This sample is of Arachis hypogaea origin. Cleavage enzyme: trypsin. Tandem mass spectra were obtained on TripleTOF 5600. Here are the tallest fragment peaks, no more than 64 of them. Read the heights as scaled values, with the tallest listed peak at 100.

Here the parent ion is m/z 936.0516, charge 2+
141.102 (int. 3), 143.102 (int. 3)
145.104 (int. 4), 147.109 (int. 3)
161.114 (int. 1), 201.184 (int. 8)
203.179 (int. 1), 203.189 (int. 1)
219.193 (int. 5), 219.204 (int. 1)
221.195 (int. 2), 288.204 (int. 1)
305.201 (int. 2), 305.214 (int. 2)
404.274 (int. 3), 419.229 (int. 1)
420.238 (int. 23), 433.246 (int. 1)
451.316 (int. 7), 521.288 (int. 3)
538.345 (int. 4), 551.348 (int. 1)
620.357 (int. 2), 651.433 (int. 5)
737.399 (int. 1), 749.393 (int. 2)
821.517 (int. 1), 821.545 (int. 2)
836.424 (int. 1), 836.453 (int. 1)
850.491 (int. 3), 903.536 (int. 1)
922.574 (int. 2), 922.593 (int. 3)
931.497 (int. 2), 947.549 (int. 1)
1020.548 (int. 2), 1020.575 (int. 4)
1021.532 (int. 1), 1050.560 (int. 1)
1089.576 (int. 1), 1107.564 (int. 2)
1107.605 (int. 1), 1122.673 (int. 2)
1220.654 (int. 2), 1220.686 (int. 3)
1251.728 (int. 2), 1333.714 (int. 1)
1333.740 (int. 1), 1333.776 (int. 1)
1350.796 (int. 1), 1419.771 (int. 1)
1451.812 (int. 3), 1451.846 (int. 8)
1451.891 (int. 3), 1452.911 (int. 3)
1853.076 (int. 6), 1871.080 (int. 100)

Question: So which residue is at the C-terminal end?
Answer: Lysine, i.e. K.

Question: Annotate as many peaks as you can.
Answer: 451.316 y1 +K[iTRAQ8plex], 538.345 y2 +S, 651.433 y3 +I, 821.545 y5 +GI, 922.593 y6 +T, 1251.728 y9 +ESI, 1350.796 y10 +V, 1451.846 y11 +T, 420.238 b1 +[iTRAQ8plex]-N[Deamidated], 521.288 b2 +T, 620.357 b3 +V, 749.393 b4 +E, 836.424 b5 +S, 1050.560 b7 +IT, 1107.564 b8 +G, 1220.654 b9 +I, 1333.740 b10 +I, 1333.776 y10-NH3, 931.497 b6-H2O, 1089.576 b8-H2O, 1871.080 precursor

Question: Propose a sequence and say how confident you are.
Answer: [iTRAQ8plex]-N[Deamidated]TVESITGIISK[iTRAQ8plex] (high)

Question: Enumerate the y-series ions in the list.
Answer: y1, y2, y3, y5, y6, y9, y10 and y11.

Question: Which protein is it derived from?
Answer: Ketol-acid reductoisomerase, chloroplastic (Ahy_A08g039902, A0A445BXM8), residues 348 to 359; it is shared, with other genes numbering 3.